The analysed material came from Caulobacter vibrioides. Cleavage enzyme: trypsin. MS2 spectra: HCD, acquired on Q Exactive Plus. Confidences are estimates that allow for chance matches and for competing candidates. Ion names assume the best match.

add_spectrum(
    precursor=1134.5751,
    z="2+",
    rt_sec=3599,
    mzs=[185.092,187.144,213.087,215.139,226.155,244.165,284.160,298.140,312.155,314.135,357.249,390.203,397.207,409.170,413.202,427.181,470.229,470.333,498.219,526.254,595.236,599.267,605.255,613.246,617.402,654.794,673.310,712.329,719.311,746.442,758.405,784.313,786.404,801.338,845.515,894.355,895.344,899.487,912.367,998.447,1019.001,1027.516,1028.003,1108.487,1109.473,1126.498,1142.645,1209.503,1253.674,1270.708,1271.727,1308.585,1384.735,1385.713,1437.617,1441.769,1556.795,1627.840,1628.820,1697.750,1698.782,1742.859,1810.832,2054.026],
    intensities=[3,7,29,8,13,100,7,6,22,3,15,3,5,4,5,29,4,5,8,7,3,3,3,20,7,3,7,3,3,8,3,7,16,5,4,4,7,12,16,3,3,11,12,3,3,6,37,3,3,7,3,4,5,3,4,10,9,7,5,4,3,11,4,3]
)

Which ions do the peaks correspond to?
185.092: int PD-CO, 187.144: a2, 213.087: int PD, 215.139: b2, 226.155: y2-H2O, 244.165: y2, 298.140: int PEA, 312.155: int PDV, 314.135: int TPD, 357.249: y3, 390.203: int EFL, 397.207: int PEAV, 413.202: int TPDV, 427.181: int PDVD, 470.333: y4, 498.219: int PDVDA, 526.254: int PEAVE, 613.246: int PDVDAD, 617.402: y5, 746.442: y6, 845.515: y7, 998.447: b10, 1019.001: y19-NH3++, 1027.516: y19++, 1108.487: b11-H2O, 1109.473: b11-NH3, 1126.498: b11, 1142.645: y10, 1253.674: y11-NH3, 1270.708: y11, 1384.735: y12, 1441.769: y13, 1556.795: y14, 1627.840: y15, 1742.859: y16, 2054.026: y19

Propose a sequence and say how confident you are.
ITPDVDADGNQPEAVEFLIPK (confidence 98%)

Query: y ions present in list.
y2, y3, y4, y5, y6, y7, y10, y11, y12, y13, y14, y15, y16 and y19.

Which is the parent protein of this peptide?
DNA-directed RNA polymerase subunit beta' (rpoC, Q9AAU1), residues 1168 to 1188.

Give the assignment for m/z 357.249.
The peak at m/z 357.249 belongs to y3, i.e. the last 3 residues (IPK), charge 1+.